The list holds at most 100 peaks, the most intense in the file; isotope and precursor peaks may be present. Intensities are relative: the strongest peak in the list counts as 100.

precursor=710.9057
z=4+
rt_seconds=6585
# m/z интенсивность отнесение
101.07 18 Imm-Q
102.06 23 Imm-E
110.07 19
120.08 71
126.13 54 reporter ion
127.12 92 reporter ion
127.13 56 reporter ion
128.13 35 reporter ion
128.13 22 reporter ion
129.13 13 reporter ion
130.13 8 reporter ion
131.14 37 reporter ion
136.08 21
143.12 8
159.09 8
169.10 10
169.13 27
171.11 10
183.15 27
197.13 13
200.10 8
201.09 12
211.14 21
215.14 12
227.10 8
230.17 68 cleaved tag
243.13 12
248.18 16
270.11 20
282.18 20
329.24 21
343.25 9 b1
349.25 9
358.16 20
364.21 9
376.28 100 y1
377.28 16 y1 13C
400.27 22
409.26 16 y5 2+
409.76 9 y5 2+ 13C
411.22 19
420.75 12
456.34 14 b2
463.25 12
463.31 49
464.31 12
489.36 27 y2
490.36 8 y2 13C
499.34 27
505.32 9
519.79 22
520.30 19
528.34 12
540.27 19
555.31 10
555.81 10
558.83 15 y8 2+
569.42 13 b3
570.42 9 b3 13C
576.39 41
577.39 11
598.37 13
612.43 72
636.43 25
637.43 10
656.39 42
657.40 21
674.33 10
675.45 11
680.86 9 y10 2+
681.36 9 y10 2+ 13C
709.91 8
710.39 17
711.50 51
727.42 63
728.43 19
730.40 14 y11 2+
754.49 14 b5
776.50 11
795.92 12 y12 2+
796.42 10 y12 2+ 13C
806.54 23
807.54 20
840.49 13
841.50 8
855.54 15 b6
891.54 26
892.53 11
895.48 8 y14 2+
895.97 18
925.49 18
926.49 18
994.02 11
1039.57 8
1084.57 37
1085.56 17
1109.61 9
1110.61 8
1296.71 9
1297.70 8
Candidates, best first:
  [+229.1629]-ILLQGTPVAQMVEDAIDGDRLK[+229.1629] (prob. 99%)
Mods: a TMT 6/10/11-plex tag on the N-terminus and a TMT 6/10/11-plex tag on K22 | Theoretical neutral mass: 2839.5883 Da | Matched intensity: 36% | Cleavages seen: 13 of 21 | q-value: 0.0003 | From protein: Complement C3 (C3, A0A8C0NYP3) | Location: 1030-1051 | Species: Canis lupus | Precursor neutral mass: 2839.594 Da | Order taken from the database: Q4-G5, P7-V8, A9-Q10, E13-D14, A15-D17, G18-R20

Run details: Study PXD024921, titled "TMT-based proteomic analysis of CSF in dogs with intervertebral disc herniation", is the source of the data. The sample was prepared from Canis lupus familiaris. Recorded for this sample: material: cerebrospinal fluid; multiplexed groups: intervertebral disc herniation and healthy control, with pooled internal standard. The protein sample was treated with trypsin for digestion. Spectra were acquired on Q Exactive Plus.